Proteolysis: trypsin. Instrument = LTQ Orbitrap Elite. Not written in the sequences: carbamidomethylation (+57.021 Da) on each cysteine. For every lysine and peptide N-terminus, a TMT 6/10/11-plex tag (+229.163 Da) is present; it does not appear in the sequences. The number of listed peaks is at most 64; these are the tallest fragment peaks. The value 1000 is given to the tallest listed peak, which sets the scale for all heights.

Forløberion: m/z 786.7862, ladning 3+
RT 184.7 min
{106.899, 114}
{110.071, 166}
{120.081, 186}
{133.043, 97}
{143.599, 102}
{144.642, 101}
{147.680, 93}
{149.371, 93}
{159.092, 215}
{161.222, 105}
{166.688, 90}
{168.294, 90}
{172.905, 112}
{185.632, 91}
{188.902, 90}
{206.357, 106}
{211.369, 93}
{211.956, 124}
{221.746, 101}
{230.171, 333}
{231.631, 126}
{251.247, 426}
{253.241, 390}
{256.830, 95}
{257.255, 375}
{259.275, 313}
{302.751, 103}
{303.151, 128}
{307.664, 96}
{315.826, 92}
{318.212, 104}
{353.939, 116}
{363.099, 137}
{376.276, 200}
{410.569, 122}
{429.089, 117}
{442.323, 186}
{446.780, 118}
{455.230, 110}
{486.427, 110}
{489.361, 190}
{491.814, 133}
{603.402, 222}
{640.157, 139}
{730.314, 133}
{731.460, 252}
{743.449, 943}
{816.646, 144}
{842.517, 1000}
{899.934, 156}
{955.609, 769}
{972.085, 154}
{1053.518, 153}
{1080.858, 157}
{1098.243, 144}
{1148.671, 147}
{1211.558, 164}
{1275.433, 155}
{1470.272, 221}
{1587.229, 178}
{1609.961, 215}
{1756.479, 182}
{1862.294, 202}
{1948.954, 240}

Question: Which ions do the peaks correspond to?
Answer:
- 159.092: imm W
- 230.171: whole tag
- 376.276: y1
- 442.323: b2
- 489.361: y2
- 603.402: y3
- 731.460: y4
- 743.449: b5
- 842.517: b6
- 955.609: b7

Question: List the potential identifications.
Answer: LVVSDVIVNDGTWQNIK [confident]

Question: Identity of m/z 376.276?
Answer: The signal at m/z 376.276 is annotated y1: the last residue (K), charge 1+.

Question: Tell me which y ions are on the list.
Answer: y1, y2, y3 and y4.

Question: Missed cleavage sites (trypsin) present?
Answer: None were missed.